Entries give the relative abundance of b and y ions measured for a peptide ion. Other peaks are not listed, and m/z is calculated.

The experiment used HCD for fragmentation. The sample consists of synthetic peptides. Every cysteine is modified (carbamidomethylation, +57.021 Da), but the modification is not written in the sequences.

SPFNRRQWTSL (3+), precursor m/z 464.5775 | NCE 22
132.102 19 [y(1)]
185.092 4 [b(2)]
219.134 14 [y(2)]
530.786 3 [y(8)^2]
536.775 5 [b(8)^2]
587.299 44 [b(9)^2]
604.320 40 [y(9)^2]
630.815 100 [b(10)^2]
652.847 14 [y(10)^2]

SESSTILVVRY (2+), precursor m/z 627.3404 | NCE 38
182.081 2 [y(1)]
217.082 75 [b(2)]
304.114 20 [b(3)]
338.182 18 [y(2)]
437.251 25 [y(3)]
492.194 1 [b(5)]
536.319 46 [y(4)]
649.403 100 [y(5)]
762.487 51 [y(6)]
863.535 37 [y(7)]
950.567 36 [y(8)]
1037.599 78 [y(9)]

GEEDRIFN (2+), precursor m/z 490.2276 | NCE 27
133.061 38 [y(1)]
187.071 26 [b(2)]
280.129 14 [y(2)]
587.242 16 [b(5)]
664.341 25 [y(5)]
700.326 28 [b(6)]
793.384 100 [y(6)]
847.394 54 [b(7)]

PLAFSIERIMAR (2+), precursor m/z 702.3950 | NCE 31
175.119 100 [y(1)]
211.144 71 [b(2)]
246.156 9 [y(2)]
282.181 60 [b(3)]
377.197 9 [y(3)]
429.250 12 [b(4)]
444.758 3 [y(7)^2]
457.758 5 [b(8)^2]
488.274 10 [y(8)^2]
490.281 15 [y(4)]
514.300 4 [b(9)^2]
516.282 10 [b(5)]
561.808 10 [y(9)^2]
579.821 5 [b(10)^2]
597.327 25 [y(10)^2]
615.339 9 [b(11)^2]
629.366 15 [b(6)]
646.382 36 [y(5)]
653.869 19 [y(11)^2]
758.408 33 [b(7)]
775.424 5 [y(6)]
888.508 5 [y(7)]
914.509 7 [b(8)]
975.540 9 [y(8)]
1027.594 5 [b(9)]
1122.609 4 [y(9)]
1158.634 11 [b(10)]
1193.646 9 [y(10)]
1229.671 46 [b(11)]

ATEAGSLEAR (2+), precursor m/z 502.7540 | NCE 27
173.092 42 [b(2)]
175.119 4 [y(1)]
246.156 17 [y(2)]
288.161 1 [y(5)^2]
302.135 21 [b(3)]
316.672 3 [y(6)^2]
352.190 1 [y(7)^2]
373.172 10 [b(4)]
375.199 21 [y(3)]
416.712 4 [y(8)^2]
430.193 2 [b(5)]
467.235 9 [y(9)^2]
488.283 21 [y(4)]
575.315 19 [y(5)]
632.336 100 [y(6)]
703.373 86 [y(7)]
832.416 67 [y(8)]
933.464 1 [y(9)]

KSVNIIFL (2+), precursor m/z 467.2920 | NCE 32
132.102 52 [y(1)]
279.170 74 [y(2)]
429.246 19 [b(4)]
542.330 100 [b(5)]
655.414 67 [b(6)]
802.482 19 [b(7)]

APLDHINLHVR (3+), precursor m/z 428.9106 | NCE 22
169.097 12 [b(2)]
175.119 3 [y(1)]
274.187 3 [y(2)]
376.232 6 [y(6)^2]
411.246 9 [y(3)]
444.762 19 [y(7)^2]
502.275 31 [y(8)^2]
524.330 6 [y(4)]
534.267 6 [b(5)]
558.817 100 [y(9)^2]
607.344 66 [y(10)^2]
638.373 16 [y(5)]
751.457 3 [y(6)]

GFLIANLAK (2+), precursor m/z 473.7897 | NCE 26
147.113 4 [y(1)]
205.097 53 [b(2)]
218.150 7 [y(2)]
315.203 1 [y(6)^2]
318.181 36 [b(3)]
331.234 4 [y(3)]
371.745 12 [y(7)^2]
431.265 2 [b(4)]
445.277 11 [y(4)]
516.314 86 [y(5)]
629.398 100 [y(6)]
742.482 73 [y(7)]

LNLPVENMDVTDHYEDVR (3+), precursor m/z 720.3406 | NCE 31
175.119 7 [y(1)]
228.134 100 [b(2)]
274.187 66 [y(2)]
341.218 8 [b(3)]
389.214 3 [y(3)]
409.693 1 [y(6)^2]
517.731 2 [y(8)^2]
518.257 6 [y(4)]
567.265 4 [y(9)^2]
624.778 2 [y(10)^2]
681.320 9 [y(5)]
690.298 4 [y(11)^2]
747.320 10 [y(12)^2]
811.841 19 [y(13)^2]
818.379 15 [y(6)]
861.375 12 [y(14)^2]
909.902 52 [y(15)^2]
933.406 7 [y(7)]
966.444 4 [y(16)^2]
1026.492 2 [b(9)]
1034.454 19 [y(8)]
1133.522 10 [y(9)]
1248.549 12 [y(10)]
1379.590 5 [y(11)]
1493.633 5 [y(12)]
1622.675 5 [y(13)]

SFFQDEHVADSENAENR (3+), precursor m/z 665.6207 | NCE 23
235.108 25 [b(2)]
289.162 3 [y(2)]
302.146 2 [y(5)^2]
382.176 4 [b(3)]
410.183 2 [y(7)^2]
418.204 6 [y(3)]
489.242 5 [y(4)]
495.719 2 [b(8)^2]
510.235 1 [b(4)]
531.238 2 [b(9)^2]
588.751 5 [b(10)^2]
603.284 15 [y(5)]
621.279 3 [y(11)^2]
625.262 2 [b(5)]
632.267 2 [b(11)^2]
685.800 5 [y(12)^2]
696.789 3 [b(12)^2]
732.327 3 [y(6)]
743.314 14 [y(13)^2]
753.810 2 [b(13)^2]
754.304 3 [b(6)]
789.329 2 [b(14)^2]
807.343 22 [y(14)^2]
819.359 6 [y(7)]
880.877 100 [y(15)^2]
934.386 8 [y(8)]
990.432 1 [b(8)]
1005.423 6 [y(9)]
1061.469 2 [b(9)]
1104.492 2 [y(10)]
1176.496 2 [b(10)]

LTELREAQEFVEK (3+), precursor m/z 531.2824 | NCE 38
147.113 100 [y(1)]
215.139 42 [b(2)]
276.155 88 [y(2)]
326.171 8 [y(5)^2]
344.182 4 [b(3)]
375.224 39 [y(3)]
522.292 31 [y(4)]
568.291 8 [y(9)^2]
624.833 44 [y(10)^2]
651.335 14 [y(5)]
689.354 64 [y(11)^2]
739.878 92 [y(12)^2]
742.409 3 [b(6)]
779.393 6 [y(6)]
813.446 7 [b(7)]
850.430 7 [y(7)]
979.473 4 [y(8)]
1070.548 7 [b(9)]
1248.658 3 [y(10)]

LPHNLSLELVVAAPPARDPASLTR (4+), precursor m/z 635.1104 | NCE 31
175.119 6 [y(1)]
394.219 13 [y(11)^3]
452.748 12 [b(8)^2]
462.246 2 [b(4)]
476.283 1 [y(4)]
509.290 16 [b(9)^2]
542.299 11 [y(10)^2]
545.318 2 [y(16)^3]
558.824 10 [b(10)^2]
575.330 3 [b(5)]
590.825 100 [y(11)^2]
608.358 4 [b(11)^2]
626.344 53 [y(12)^2]
644.373 32 [y(6)]
661.862 94 [y(13)^2]
662.362 70 [b(6)]
711.397 88 [y(14)^2]
760.931 17 [y(15)^2]
775.446 4 [b(7)]
776.448 2 [b(15)^2]
817.473 4 [y(16)^2]
881.994 1 [y(17)^2]
904.489 32 [b(8)]
1017.573 30 [b(9)]
1116.641 16 [b(10)]

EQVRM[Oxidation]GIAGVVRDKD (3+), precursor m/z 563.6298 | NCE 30
134.045 28 [y(1)]
258.108 14 [b(2)]
262.140 9 [y(2)]
316.672 5 [y(5)^2]
359.171 8 [b(6)^2]
366.206 9 [y(6)^2]
394.717 28 [y(7)^2]
415.713 10 [b(7)^2]
430.235 54 [y(8)^2]
451.232 7 [b(8)^2]
479.742 6 [b(9)^2]
486.777 3 [y(9)^2]
513.278 4 [b(4)]
529.277 7 [b(10)^2]
533.268 16 [y(4)]
632.336 46 [y(5)]
666.856 18 [y(12)^2]
714.375 13 [b(13)^2]
716.390 37 [y(13)^2]
717.335 32 [b(6)]
731.405 14 [y(6)]
778.422 9 [b(14)^2]
780.420 6 [y(14)^2]
788.426 90 [y(7)]
830.419 22 [b(7)]
859.463 100 [y(8)]
901.456 7 [b(8)]
958.477 10 [b(9)]

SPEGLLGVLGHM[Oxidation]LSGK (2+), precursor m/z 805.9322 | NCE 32
147.113 8 [y(1)]
185.092 29 [b(2)]
204.134 14 [y(2)]
291.166 27 [y(3)]
314.135 21 [b(3)]
371.156 40 [b(4)]
404.250 15 [y(4)]
484.240 70 [b(5)]
507.774 3 [y(10)^2]
530.793 3 [b(11)^2]
551.286 16 [y(5)]
564.316 10 [y(11)^2]
597.324 37 [b(6)]
604.311 5 [b(12)^2]
620.858 3 [y(12)^2]
649.368 15 [y(13)^2]
654.346 16 [b(7)]
688.345 10 [y(6)]
713.890 3 [y(14)^2]
745.366 53 [y(7)]
753.414 25 [b(8)]
762.416 15 [y(15)^2]
858.450 51 [y(8)]
866.498 12 [b(9)]
923.520 4 [b(10)]
957.519 19 [y(9)]
1014.540 100 [y(10)]
1060.579 7 [b(11)]
1127.624 62 [y(11)]
1207.614 7 [b(12)]
1240.708 7 [y(12)]
1297.730 18 [y(13)]
1320.698 5 [b(13)]
1426.772 7 [y(14)]